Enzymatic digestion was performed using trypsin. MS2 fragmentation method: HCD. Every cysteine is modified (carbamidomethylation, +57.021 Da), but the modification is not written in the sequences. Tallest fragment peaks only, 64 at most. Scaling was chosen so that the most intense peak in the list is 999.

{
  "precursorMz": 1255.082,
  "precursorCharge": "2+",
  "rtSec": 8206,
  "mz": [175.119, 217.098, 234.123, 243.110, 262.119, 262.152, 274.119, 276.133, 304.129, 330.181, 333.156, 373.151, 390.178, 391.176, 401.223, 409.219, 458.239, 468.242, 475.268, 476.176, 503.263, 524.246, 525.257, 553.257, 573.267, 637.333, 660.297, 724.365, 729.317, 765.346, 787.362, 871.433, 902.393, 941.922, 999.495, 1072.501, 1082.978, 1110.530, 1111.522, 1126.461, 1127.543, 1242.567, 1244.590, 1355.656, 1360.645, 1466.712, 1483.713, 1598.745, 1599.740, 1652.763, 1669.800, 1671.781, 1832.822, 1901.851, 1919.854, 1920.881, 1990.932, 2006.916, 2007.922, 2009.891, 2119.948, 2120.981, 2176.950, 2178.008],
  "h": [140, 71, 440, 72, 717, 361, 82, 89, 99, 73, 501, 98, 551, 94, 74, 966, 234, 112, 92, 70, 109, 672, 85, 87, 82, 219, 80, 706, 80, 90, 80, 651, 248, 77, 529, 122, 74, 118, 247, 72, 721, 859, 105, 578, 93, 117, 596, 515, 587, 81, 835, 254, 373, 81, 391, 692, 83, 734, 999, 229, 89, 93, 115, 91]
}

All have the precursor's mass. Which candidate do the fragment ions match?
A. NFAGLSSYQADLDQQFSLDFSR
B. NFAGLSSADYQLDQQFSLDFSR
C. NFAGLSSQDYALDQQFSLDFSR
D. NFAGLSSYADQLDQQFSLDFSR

The answer is D.

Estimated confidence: 99%
Peak labels:
175.12: y1
262.15: y2
409.22: y3
524.25: y4
637.33: y5
724.37: y6
871.43: y7
999.50: y8
1127.54: y9
1242.57: y10
1355.66: y11
1483.71: y12
1598.75: y13
1669.80: y14
1832.82: y15
1919.85: y16
2006.92: y17
262.12: b2
333.16: b3
390.18: b4
503.26: b5
1110.53: y9-NH3
1466.71: y12-NH3
1652.76: y14-NH3
1901.85: y16-H2O
373.15: b4-NH3
573.27: b6-NH3
660.30: b7-NH3
234.12: a2
475.27: a5
276.13: internal-QF
1599.74: y13 M+1
2007.92: y17 M+1